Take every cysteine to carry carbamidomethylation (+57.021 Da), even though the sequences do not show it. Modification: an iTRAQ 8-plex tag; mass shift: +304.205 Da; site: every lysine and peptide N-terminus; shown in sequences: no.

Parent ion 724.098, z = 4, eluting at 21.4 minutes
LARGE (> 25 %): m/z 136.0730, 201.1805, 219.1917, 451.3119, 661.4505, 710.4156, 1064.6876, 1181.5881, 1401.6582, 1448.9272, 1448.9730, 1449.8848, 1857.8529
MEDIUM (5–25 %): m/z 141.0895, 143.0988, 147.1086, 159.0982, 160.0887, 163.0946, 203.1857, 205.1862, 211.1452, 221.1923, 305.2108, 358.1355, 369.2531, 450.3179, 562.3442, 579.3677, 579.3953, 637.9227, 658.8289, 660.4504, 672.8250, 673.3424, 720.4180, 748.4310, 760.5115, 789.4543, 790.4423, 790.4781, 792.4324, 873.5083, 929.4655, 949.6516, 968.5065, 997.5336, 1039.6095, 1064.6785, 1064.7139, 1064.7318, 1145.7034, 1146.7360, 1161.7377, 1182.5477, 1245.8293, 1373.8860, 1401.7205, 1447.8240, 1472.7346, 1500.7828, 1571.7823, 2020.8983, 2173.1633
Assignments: 451.3119 -> y1 +K | 579.3677 -> y2 +Q | 710.4156 -> y3 +M | 1181.5881 -> b9 | 672.8250 -> b10++ +Y | 1401.6582 -> b11 +G | 1571.7823 -> b13 +VA | 1857.8529 -> b17 | 2020.8983 -> b18 +Y | 562.3442 -> y2-NH3 | 136.0730 -> immonium Y | 305.2108 -> whole tag
Best candidate: RSEDGFAGGYGVAGGGDYYMQK - very likely
Modifications: only the fixed ones
Chemical formula: C113[13C]14H189N33[15N]2O40S
Share of listed intensity explained: 30%
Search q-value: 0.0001
Residues the ladder does not order: R1-G9, V12-A13, G14-D17

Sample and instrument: The sample was taken from Arachis hypogaea. Recorded for this sample: run type: fraction series; material: shell; extract: high-pH reversed-phase peptide fraction; itraq channels: mixed treatment conditions. The sample was digested using trypsin. The spectra were recorded on TripleTOF 5600.